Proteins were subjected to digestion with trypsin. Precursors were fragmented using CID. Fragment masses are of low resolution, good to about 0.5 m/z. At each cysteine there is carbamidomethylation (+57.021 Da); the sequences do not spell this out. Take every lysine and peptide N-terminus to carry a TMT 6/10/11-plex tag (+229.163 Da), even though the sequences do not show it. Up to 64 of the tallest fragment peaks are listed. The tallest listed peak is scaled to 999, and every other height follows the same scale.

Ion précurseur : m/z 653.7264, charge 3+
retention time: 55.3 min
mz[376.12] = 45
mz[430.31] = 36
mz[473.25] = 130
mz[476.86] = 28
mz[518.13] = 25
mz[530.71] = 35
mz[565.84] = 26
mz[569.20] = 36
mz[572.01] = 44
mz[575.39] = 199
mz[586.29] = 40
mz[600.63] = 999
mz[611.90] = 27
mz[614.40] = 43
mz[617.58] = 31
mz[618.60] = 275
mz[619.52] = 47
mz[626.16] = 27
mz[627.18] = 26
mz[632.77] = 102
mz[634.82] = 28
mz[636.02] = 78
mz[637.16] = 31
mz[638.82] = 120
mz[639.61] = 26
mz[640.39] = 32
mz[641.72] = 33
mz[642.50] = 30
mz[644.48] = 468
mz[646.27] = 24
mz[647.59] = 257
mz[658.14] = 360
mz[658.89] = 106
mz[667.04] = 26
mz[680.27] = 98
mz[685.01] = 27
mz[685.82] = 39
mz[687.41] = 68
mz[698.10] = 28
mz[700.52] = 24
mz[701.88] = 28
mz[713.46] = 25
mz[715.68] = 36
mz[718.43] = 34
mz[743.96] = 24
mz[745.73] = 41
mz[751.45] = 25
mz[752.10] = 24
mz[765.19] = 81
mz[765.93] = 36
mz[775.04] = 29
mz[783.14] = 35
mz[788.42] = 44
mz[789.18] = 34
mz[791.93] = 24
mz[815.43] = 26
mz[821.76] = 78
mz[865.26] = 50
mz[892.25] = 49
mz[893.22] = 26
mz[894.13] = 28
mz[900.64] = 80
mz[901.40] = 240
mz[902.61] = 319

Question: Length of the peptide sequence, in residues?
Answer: 14 amino acid residues.

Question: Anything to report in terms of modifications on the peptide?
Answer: No modification to report.

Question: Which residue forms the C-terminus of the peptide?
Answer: Lysine, i.e. K.

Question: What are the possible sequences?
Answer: SIVDSGTTNLRLPK - firm, 99%

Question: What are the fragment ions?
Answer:
430.31	b2
473.25	y2
600.63	b10-H2O++
644.48	b4
658.14	y10++
765.19	y12++
788.42	b6